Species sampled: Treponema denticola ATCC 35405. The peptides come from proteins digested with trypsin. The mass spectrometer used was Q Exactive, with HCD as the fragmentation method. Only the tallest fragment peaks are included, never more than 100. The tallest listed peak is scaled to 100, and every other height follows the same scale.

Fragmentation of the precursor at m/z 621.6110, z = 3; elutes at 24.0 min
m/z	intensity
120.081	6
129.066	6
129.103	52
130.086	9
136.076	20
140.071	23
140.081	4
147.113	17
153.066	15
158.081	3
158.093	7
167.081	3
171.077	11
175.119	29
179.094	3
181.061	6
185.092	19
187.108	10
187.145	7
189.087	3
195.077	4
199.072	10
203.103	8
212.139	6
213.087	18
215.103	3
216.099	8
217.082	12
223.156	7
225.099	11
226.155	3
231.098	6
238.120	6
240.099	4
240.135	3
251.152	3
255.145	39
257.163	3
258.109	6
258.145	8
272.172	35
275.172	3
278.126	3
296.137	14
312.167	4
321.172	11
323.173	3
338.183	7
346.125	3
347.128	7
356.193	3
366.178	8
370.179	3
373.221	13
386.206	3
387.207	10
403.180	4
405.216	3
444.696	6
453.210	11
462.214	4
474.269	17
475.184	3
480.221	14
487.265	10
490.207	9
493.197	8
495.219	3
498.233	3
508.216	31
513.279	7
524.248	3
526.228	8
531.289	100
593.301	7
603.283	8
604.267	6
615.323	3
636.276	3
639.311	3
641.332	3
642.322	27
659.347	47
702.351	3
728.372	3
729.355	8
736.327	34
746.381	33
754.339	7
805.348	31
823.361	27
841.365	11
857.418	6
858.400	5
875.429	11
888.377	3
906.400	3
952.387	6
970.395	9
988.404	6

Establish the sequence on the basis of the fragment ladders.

Precursor m/z 621.6110 at 3+ works out to 1861.811 Da neutral mass.

y series | from C-terminus | start H2O + H+ (19.018):
y1 175.119: +156.101 = R
y2 272.172: +97.053 = P
y3 373.221: +101.049 = T
y4 474.269: +101.048 = T
y5 531.289: +57.020 = G
y6 659.347: +128.058 = Q
y7 746.381: +87.034 = S
y8 875.429: +129.048 = E
Whole peptide (MH+) minus the last y ion: 987.39 = a stretch that the mass alone does not identify

b series (read from the N-terminus; start 1.007, a proton):
b2 231.098: +230.091 = maybe E + T, or M + V; order not shown
b ion 526.228: +295.130 = a stretch that the mass alone does not identify
b ion 639.311: +113.083 = L/I
b ion 754.339: +115.028 = D
b ion 841.365: +87.026 = S
b ion 988.404: +147.039 = M(+15.99)

These singly charged ions give only part of the sequence: {230.091}{295.130}LDSM(+15.99)ESQGTTPR. Any L could be I.

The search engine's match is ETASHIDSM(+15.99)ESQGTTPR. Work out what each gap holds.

230.091: ET, 230.090 by calculation
295.130: ASH, 295.128 by calculation
Total: 1861.811 Da calculated, 1861.811 Da from the precursor.

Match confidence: 99%
Matched peaks:
- 175.119: y1
- 272.172: y2
- 373.221: y3
- 474.269: y4
- 531.289: y5
- 659.347: y6
- 746.381: y7
- 875.429: y8
- 231.098: b2
- 526.228: b5
- 639.311: b6
- 754.339: b7
- 841.365: b8
- 988.404: b9
- 158.093: y1-NH3
- 255.145: y2-NH3
- 356.193: y3-NH3
- 513.279: y5-H2O
- 641.332: y6-H2O
- 642.322: y6-NH3
- 321.172: y6-H2O++
- 728.372: y7-H2O
- 729.355: y7-NH3
- 857.418: y8-H2O
- 858.400: y8-NH3
- 213.087: b2-H2O
- 508.216: b5-H2O
- 736.327: b7-H2O
- 823.361: b8-H2O
- 970.395: b9-H2O
- 203.103: a2
- 498.233: a5
- 189.087: ES-CO internal
- 199.072: ES-H2O internal
- 216.099: SQ internal
- 217.082: ES internal
- 223.156: HI-CO internal
- 225.099: SH internal
- 251.152: HI internal
- 278.126: ASH-H2O internal
- 296.137: ASH internal
- 338.183: SHI internal
- 366.178: HID internal
- 453.210: SHID internal